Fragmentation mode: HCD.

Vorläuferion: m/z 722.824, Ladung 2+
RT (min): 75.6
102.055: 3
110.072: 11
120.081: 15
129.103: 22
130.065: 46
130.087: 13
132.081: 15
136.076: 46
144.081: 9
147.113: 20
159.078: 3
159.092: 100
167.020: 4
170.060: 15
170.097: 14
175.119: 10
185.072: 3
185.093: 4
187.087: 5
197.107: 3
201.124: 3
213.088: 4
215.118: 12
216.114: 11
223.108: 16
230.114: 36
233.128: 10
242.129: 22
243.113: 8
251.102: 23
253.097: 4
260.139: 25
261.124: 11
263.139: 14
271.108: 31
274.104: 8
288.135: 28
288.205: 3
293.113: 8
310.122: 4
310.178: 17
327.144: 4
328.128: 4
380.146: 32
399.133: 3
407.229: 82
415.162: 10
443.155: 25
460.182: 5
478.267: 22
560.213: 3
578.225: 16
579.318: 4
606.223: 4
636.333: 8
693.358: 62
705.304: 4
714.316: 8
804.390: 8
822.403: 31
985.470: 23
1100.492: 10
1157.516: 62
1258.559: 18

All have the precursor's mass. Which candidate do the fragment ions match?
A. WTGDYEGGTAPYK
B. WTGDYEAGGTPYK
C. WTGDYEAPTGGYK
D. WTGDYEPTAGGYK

Final answer: A, WTGDYEGGTAPYK. Matching b and y ions: 14 for A, 11 for B, 10 for C and 10 for D.

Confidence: 99%
Peaks accounted for: 102.055: immonium E, 129.103: y1-H2O, 130.087: y1-NH3, 136.076: immonium Y, 147.113: y1, 159.078: int(TG), 159.092: immonium W, 230.114: int(GTA), 233.128: int(PY-CO), 260.139: a2, 261.124: int(PY), 274.104: int(TGD), 288.135: b2, 293.113: int(YE), 310.178: y2, 327.144: b3-H2O, 407.229: y3, 460.182: b4, 478.267: y4, 579.318: y5, 636.333: y6, 693.358: y7, 714.316: precursor-NH3++, 804.390: y8-H2O, 822.403: y8, 985.470: y9, 1100.492: y10, 1157.516: y11, 1258.559: y12